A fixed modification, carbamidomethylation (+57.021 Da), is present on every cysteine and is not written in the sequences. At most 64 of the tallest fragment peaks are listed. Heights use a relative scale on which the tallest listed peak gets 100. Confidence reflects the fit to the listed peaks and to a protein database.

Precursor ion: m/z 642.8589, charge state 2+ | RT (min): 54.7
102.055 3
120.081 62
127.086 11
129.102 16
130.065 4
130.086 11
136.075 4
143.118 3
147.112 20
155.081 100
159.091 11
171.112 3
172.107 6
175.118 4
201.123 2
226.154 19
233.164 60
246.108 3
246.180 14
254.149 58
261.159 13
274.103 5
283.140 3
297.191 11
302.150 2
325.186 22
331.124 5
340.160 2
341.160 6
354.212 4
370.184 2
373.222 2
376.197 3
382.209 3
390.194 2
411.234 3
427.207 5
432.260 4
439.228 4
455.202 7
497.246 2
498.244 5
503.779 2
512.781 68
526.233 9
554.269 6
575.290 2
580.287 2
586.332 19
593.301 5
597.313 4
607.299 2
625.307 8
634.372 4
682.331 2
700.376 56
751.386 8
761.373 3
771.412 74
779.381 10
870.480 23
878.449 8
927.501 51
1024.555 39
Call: LFPGVAGGPGWVK 99%
Modified residues: none
Elemental formula: C63H93N15O14
Calculated monoisotopic mass: 1283.7026 Da
Precursor error: +0.5 ppm
Intensity explained: 81%
Bonds covered: 9 of 12
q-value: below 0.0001
Protein: 2-dehydro-3-deoxy-phosphogluconate aldolase (PTTT1_LOCUS46419, A0A8J9XBQ2)
Residues: 168-180
Protein's organism: Phaeodactylum tricornutum
Peak annotations: 120.081: Imm-F, 127.086: int PG-28, 129.102: y(1)-18, 130.086: y(1)-17, 143.118: int VA-28, 147.112: y(1), 155.081: int PG, 159.091: Imm-W, 171.112: int VA, 233.164: a(2), 246.180: y(2), 254.149: int PGV, 261.159: b(2), 283.140: int AGGP, 302.150: int FPG, 325.186: int PGVA, 341.160: int PGW, 382.209: int PGVAG, 432.260: y(3), 439.228: int PGVAGG, 512.781: y(11)(2+), 586.332: y(5), 700.376: y(7), 771.412: y(8), 870.480: y(9), 927.501: y(10), 1024.555: y(11)

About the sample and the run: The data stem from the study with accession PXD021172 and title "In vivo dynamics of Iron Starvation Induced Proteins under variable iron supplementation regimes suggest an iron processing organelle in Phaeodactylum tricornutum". Material from Phaeodactylum tricornutum was analysed. Experimental condition: material: cells. The proteins had been digested by trypsin. The experiment used Q Exactive Plus as its mass spectrometer.